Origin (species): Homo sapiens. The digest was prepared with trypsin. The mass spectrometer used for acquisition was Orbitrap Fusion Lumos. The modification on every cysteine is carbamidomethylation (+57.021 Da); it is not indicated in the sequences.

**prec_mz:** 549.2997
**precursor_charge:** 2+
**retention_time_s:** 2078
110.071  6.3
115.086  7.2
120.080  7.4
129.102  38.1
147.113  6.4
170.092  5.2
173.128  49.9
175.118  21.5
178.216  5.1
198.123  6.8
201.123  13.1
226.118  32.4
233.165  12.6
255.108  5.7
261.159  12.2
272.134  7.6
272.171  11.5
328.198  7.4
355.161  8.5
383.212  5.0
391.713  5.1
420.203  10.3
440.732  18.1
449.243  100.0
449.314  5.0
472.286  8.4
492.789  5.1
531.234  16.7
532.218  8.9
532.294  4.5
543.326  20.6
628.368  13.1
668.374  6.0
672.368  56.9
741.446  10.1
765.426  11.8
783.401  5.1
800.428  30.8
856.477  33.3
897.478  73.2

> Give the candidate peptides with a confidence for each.
TVPQEASLPR (prob. 99%)

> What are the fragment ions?
449.243: y8^2 | 897.478: y8 | 672.368: y6 | 173.128: a2 | 226.118: int PQ | 800.428: y7 | 175.118: y1 | 543.326: y5 | 440.732: y8-NH3^2 | 201.123: b2 | 272.171: y2 | 355.161: int PQE | 472.286: y4 | 198.123: int PQ-CO | 783.401: y7-NH3 | 391.713: y7-H2O^2

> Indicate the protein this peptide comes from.
H(+)/Cl(-) exchange transporter 7 (CLCN7, P51798), residues 747 to 756.